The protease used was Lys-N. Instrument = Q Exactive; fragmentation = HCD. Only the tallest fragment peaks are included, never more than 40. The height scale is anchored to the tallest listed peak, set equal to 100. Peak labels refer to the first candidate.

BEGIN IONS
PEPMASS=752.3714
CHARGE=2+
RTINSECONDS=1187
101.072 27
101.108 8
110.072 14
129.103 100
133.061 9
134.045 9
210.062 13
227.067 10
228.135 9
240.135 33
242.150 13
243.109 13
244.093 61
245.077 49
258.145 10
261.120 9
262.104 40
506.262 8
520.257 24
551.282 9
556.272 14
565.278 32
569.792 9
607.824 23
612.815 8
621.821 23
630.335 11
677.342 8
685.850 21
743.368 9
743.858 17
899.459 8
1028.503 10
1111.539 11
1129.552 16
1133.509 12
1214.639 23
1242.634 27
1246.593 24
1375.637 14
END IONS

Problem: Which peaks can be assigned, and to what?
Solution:
y1 134.045
y2 262.104
y9 1133.509
y10 1246.593
y11 1375.637
b2 258.145
b7 899.459
b8 1028.503
b9 1129.552
b9++ 565.278
b10 1242.634
b10++ 621.821
b11++ 685.850
y2-H2O 244.093
y2-NH3 245.077
b2-H2O 240.135
b9-H2O 1111.539
b9-H2O++ 556.272
b10-H2O++ 612.815
b11-NH3++ 677.342
a1 101.108
a10 1214.639
precursor-H2O++ 743.368
precursor-NH3++ 743.858
int IQ 242.150
immonium Q 101.072

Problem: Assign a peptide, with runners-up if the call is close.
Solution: KEIQERDETIQD [0.99]

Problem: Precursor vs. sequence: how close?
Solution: m/z (calc) = 752.3679; error = +4.6 ppm.

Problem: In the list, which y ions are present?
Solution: y1, y2, y9, y10 and y11.